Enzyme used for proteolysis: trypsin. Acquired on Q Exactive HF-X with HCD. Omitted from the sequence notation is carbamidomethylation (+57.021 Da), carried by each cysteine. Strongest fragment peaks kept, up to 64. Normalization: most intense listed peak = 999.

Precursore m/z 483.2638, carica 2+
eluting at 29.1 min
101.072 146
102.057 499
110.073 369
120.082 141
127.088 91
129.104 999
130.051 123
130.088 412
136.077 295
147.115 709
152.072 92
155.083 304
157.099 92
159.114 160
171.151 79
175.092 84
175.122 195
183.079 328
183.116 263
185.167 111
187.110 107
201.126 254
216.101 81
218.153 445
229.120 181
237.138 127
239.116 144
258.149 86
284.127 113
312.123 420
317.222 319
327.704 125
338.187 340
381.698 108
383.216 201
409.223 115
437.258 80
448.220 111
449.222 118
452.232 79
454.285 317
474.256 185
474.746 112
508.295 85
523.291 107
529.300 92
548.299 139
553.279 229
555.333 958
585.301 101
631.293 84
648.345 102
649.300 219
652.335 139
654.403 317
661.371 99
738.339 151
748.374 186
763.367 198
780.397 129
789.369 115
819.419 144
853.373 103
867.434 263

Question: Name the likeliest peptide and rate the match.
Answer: [Gln->pyro-Glu]-QAEVTHVAK, very strong, 99%

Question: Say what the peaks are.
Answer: 101.072 immonium Q; 102.057 immonium E; 110.073 immonium H; 129.104 y(1)-H2O; 130.088 y(1)-NH3; 147.115 y(1); 155.083 a(2); 183.079 b(2); 201.126 y(2)-NH3; 218.153 y(2); 229.120 internal EV; 237.138 internal HV; 239.116 internal TH; 284.127 a(3); 312.123 b(3); 317.222 y(3); 327.704 y(6)++; 338.187 internal VTH; 409.223 internal THVA; 437.258 y(4)-NH3; 454.285 y(4); 474.256 p-H2O++; 474.746 p-NH3++; 555.333 y(5); 631.293 b(6)-H2O; 649.300 b(6); 654.403 y(6); 748.374 b(7); 819.419 b(8)

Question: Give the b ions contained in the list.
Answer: b2, b3, b6, b7 and b8.

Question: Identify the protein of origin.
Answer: Helicase-exonuclease AddAB subunit AddB (addB, A0AAW9K0A0, Carnobacterium maltaromaticum), residues 335 to 343.